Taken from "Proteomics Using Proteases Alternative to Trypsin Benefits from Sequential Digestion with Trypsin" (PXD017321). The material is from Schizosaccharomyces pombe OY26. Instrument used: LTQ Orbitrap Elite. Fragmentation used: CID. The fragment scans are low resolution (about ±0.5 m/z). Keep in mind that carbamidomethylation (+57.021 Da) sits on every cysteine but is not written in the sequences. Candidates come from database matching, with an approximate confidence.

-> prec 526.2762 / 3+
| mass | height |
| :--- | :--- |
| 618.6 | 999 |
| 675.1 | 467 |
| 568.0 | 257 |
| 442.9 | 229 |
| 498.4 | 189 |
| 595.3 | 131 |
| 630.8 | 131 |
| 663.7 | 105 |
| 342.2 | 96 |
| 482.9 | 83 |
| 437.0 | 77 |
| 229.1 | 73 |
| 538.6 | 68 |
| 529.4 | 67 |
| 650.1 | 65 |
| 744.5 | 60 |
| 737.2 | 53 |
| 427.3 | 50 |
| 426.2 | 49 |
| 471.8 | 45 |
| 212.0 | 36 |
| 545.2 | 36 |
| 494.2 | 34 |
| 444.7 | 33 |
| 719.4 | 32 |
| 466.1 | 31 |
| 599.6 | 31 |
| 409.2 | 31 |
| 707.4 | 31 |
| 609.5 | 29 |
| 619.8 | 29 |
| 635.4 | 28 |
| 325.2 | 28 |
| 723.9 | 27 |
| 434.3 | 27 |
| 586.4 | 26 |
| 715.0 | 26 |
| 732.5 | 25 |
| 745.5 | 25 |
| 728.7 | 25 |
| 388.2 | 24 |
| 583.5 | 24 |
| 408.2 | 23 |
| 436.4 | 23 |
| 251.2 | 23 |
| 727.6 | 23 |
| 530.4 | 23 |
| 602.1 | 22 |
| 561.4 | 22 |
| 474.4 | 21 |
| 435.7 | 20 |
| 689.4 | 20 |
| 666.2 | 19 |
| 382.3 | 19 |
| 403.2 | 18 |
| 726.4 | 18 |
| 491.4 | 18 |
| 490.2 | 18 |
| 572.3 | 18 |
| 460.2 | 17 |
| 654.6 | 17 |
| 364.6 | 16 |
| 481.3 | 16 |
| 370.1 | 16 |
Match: YSHLAFIN[Deamidated]TPRKE (prob. 85%)
Modified residues: deamidation on N8
Molecular formula: C72H109N19O21
Monoisotopic mass: 1575.8045 Da
Error: +1.4 ppm
Share of listed intensity explained: 9%
Bond coverage: 4 of 12
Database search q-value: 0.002
Source protein: Peroxiredoxin tpx1 (tpx1, O74887)
Order not fixed by the main ion series: Y1-S2, L4-F6, I7-T9, P10-E13
Explained peaks: 251.2 [b2], 388.2 [b3], 529.4 [y4], 530.4 [y4+i], 595.3 [y10^2], 663.7 [y11^2], 719.4 [b6]